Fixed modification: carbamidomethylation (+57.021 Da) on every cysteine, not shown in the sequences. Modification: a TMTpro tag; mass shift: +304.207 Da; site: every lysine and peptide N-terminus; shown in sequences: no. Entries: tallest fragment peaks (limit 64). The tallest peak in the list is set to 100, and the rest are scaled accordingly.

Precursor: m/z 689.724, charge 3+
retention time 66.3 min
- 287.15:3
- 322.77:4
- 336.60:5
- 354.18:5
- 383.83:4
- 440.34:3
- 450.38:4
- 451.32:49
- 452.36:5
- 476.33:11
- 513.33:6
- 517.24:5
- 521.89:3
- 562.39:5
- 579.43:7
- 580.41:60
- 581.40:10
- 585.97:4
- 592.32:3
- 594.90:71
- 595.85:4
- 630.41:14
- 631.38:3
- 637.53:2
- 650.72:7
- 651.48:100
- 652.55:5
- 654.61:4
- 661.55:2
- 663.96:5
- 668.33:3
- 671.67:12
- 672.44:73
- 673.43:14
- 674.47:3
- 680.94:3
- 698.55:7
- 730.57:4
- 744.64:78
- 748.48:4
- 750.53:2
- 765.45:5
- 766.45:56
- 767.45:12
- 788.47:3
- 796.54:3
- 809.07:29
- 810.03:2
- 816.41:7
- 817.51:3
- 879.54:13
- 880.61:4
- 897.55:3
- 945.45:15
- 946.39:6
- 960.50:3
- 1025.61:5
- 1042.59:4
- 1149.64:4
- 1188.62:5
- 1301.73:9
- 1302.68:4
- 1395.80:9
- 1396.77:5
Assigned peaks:
y1 +K: 451.32
y2 +E: 580.41
y3 +W: 766.45
y3^2: 383.83
y4 +L: 879.54
y5 +Y: 1042.59
y5^2: 521.89
y8 +PQQ: 1395.80
y8^2: 698.55
y10^2 +PV: 796.54
b2 +GN: 476.33
b4 +PV: 672.44
b6 +PQ: 897.55
b7^2 +Q: 513.33
b8 +Y: 1188.62
b8^2: 594.90
b9 +L: 1301.73
b9^2: 651.48
b10^2 +W: 744.64
b11^2 +E: 809.07
y2-H2O: 562.39
y1 iso1: 452.36
y2 iso1: 581.40
b4 iso1: 673.43
y3 iso1: 767.45
y4 iso1: 880.61
b9 iso1: 1302.68
y8 iso1: 1396.77
Suggested sequence: GNPVPQQYLWEK, probability 0.99
PTMs: only the fixed ones
Bond coverage: 8 of 11
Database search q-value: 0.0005
Protein match: Cell adhesion molecule 3 (CADM3, Q8N126)
Protein positions: 258-269
Observed mass: 2066.150 Da
Order not shown by the fragments: G1-N2, P3-V4, P5-Q6

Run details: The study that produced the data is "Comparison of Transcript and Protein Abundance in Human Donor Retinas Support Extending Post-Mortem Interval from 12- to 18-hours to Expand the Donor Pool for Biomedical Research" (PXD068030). The analysed material came from Homo sapiens. The sample: material: retina (macular punch inferior to fovea); mixed in multiplex: post-mortem interval 12 h and 18 h, 7 donors; fraction: high pH fraction 30% acetonitrile. Proteins were subjected to digestion with trypsin. The peptide ions were fragmented by CID; the mass spectrometer was Orbitrap Eclipse. Low-resolution MS/MS; allow 0.5 m/z on fragment masses.